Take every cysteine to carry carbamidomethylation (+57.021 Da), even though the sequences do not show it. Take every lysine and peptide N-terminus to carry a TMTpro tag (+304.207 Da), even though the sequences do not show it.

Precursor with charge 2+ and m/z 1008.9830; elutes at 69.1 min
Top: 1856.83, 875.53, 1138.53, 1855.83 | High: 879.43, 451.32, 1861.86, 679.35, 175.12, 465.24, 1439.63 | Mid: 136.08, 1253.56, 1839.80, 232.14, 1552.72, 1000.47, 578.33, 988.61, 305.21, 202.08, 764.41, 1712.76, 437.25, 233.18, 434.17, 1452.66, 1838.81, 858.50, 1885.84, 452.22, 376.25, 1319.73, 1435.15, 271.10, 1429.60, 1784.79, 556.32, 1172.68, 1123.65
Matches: {"CLWDMQAENIYNR": "99%"}
Mods: only the fixed ones
Elemental formula: C81[13C]7H134N22[15N]2O26S2
Monoisotopic mass: 2015.9518 Da
Backbone bonds with an ion: 9 of 12
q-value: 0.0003
Protein match: Cytoplasmic dynein 1 heavy chain 1 (Dync1h1, Q9JHU4)
Explained peaks:
mz,ion
1138.53,b6
879.43,b4
679.35,y5
175.12,y1
465.24,b1
1439.63,y11
136.08,immonium Y
1253.56,y10
1552.72,y12
1000.47,precursor-NH3^2+
578.33,b2
305.21,intact tag
764.41,b3
437.25,a1
1452.66,b9
452.22,y3

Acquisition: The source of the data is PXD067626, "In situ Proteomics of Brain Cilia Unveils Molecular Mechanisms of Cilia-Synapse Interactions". The analysed material came from Mus musculus. Proximity biotinylation with an Arl13b-TurboID knock-in mouse was used to map the proteome of primary cilia in brain and compare it with kidney cilia. Streptavidin-enriched biotinylated proteins from TurboID and control tissues were quantified by multiplexed TMTpro proteomics after high-pH fractionation. Conditions of this sample: extract: streptavidin-enriched biotinylated proteins; fraction: fraction 6. Protease used: trypsin. The fragmentation method was HCD.